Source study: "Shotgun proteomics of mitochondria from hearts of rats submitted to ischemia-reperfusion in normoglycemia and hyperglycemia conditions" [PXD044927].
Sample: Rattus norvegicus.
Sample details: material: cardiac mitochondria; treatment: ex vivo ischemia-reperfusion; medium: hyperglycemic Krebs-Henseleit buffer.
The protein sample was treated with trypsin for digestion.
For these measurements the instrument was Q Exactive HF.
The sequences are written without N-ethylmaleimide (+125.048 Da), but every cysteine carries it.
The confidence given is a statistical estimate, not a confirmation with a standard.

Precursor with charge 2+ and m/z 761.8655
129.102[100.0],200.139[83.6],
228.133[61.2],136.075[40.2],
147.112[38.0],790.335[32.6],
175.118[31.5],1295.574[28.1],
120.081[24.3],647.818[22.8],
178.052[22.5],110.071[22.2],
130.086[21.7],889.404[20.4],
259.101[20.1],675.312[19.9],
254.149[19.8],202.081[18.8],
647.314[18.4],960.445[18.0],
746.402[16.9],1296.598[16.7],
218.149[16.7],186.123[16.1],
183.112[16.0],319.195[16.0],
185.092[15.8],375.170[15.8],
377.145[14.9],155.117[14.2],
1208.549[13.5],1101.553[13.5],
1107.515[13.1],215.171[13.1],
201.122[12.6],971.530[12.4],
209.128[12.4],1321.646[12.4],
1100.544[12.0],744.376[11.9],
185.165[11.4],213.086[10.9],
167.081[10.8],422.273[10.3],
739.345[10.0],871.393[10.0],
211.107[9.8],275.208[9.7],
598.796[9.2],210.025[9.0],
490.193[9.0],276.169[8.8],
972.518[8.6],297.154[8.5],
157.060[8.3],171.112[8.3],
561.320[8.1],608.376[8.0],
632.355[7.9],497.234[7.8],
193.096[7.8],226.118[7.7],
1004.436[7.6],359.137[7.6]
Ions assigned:
147.112	y1 +K
375.170	y2 +C
490.193	y3 +D
675.312	y5 +GK
790.335	y6 +D
889.404	y7 +V
960.445	y8 +A
1107.515	y9 +F
1208.549	y10 +T
1295.574	y11 +S
228.133	b2 +NL
129.102	y1-H2O
130.086	y1-NH3
871.393	y7-H2O
211.107	b2-NH3
297.154	b3-H2O
200.139	a2
120.081	immonium F
Sequences that fit:
* NLSTFAVDGKDCK, 99%
Molecular formula: C65H103N17O23S | Calculated mass: 1521.7133 Da | Backbone bonds with an ion: 10 of 12 | Neutral mass: 1521.716 Da | Residues whose order the peaks leave open: N1-L2, G9-K10